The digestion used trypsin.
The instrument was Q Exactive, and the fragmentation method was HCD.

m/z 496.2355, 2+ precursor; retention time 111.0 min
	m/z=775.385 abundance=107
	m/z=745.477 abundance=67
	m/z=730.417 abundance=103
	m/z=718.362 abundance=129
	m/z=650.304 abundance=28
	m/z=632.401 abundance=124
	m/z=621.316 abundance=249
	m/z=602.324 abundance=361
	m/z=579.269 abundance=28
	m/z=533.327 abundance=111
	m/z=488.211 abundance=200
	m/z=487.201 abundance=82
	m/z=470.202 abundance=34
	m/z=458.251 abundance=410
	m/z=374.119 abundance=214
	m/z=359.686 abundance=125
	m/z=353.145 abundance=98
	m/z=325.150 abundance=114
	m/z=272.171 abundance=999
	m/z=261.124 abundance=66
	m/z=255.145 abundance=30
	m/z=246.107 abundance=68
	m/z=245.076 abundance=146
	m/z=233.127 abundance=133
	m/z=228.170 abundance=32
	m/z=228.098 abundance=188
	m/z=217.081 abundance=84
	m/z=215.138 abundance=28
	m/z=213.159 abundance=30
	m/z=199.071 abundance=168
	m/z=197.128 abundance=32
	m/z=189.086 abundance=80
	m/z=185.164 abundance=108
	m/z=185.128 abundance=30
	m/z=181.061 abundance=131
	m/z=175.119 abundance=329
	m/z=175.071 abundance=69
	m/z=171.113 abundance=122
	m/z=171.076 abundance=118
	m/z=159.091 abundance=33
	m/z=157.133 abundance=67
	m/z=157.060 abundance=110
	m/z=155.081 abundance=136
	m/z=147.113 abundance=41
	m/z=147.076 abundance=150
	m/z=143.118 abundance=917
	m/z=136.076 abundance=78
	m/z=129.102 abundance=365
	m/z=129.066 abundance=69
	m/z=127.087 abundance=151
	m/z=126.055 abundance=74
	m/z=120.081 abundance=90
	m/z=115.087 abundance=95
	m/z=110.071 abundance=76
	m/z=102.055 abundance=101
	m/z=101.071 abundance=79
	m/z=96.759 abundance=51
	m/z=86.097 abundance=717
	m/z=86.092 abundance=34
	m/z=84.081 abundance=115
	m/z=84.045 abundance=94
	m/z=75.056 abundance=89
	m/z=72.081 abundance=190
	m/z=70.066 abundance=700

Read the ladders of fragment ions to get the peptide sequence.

The precursor sits at m/z 496.2355 with charge 2+, so the neutral mass is 990.456 Da.

y ladder (C-terminus first), start = water + proton (19.018):
y1 175.119: +156.101 = R
y2 272.171: +97.052 = P
y3 458.251: +186.080 = W
y4 621.316: +163.065 = Y
y5 718.362: +97.046 = P
y6 775.385: +57.023 = G
From: last y ion; to: whole peptide (MH+); difference: 216.08 = possibly D + T, or E + S (order not shown)

So far the sequence reads <216.08>GPYWPR, with masses in place of the unread parts.

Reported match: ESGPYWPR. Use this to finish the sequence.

216.08 = ES (calculated 216.075)
Calculated mass 990.456 Da; observed 990.456 Da.

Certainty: secure, 99%
Matched peaks: y1 175.12, y2 272.17, y3 458.25, y4 621.32, y5 718.36, y5++ 359.69, y6 775.39, b2 217.08, y2-NH3 255.15, b2-H2O 199.07, b4-H2O 353.15, a1 102.06, a2 189.09, a3 246.11, imm P 70.07, imm E-H2O 84.05, imm Y 136.08, imm W 159.09